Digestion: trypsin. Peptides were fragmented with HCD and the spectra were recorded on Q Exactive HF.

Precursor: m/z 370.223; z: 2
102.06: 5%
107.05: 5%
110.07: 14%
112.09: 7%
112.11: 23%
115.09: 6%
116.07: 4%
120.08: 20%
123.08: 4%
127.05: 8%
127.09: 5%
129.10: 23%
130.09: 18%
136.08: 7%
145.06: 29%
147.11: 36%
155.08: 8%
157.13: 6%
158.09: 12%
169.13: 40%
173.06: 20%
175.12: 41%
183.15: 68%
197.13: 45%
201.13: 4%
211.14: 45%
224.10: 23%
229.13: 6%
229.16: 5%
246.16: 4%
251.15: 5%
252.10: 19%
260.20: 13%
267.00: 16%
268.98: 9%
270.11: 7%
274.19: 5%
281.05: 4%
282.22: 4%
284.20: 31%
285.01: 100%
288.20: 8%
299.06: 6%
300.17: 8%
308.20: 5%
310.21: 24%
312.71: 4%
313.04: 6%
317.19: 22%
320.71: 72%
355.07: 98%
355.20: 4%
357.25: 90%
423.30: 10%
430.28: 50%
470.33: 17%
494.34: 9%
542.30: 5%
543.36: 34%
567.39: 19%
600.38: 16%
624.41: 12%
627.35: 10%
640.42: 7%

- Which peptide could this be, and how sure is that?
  {"N[Deamidated]GPLPLK": "confident, 99%"}

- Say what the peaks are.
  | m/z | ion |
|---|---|
| 129.10 | y1-H2O |
| 130.09 | y1-NH3 |
| 145.06 | a2 |
| 147.11 | y1 |
| 173.06 | b2 |
| 252.10 | b3-H2O |
| 260.20 | y2 |
| 270.11 | b3 |
| 284.20 | y5 2+ |
| 308.20 | internal PLP |
| 312.71 | y6 2+ |
| 357.25 | y3 |
| 470.33 | y4 |
| 567.39 | y5 |
| 624.41 | y6 |